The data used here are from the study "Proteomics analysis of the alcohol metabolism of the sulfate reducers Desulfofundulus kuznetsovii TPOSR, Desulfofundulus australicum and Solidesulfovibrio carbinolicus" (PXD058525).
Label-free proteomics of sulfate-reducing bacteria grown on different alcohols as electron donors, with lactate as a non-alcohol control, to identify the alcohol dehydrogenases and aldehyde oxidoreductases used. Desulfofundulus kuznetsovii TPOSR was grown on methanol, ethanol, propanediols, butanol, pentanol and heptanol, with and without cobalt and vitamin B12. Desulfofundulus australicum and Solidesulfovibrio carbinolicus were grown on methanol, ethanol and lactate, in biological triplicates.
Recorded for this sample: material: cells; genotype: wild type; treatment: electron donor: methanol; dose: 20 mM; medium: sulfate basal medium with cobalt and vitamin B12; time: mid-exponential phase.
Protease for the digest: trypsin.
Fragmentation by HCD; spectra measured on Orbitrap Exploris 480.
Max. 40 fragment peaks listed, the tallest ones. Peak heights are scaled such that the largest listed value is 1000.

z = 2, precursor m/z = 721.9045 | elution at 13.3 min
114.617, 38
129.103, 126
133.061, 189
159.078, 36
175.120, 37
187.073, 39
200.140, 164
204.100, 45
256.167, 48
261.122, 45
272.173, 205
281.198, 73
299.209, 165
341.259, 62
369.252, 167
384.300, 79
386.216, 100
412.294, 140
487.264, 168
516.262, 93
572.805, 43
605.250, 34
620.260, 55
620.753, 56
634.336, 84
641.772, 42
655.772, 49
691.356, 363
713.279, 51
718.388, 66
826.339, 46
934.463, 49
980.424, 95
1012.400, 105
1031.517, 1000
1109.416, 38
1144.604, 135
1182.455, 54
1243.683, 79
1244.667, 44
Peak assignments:
m/z 175.12: y1
m/z 200.14: b2
m/z 281.20: b3-18
m/z 299.21: b3
m/z 341.26: internal KVI
m/z 384.30: a4
m/z 412.29: b4
m/z 516.26: y11^2+
m/z 572.81: y12^2+
m/z 718.39: y8
m/z 934.46: y10
m/z 1031.52: y11
m/z 1144.60: y12
Shortlist: {"AKVIPTDSTAAAAAR": 0.90}
Modifications: none; Calculated mass: 1441.7889 Da; Mass error: +3.8 ppm; Matched intensity: 47%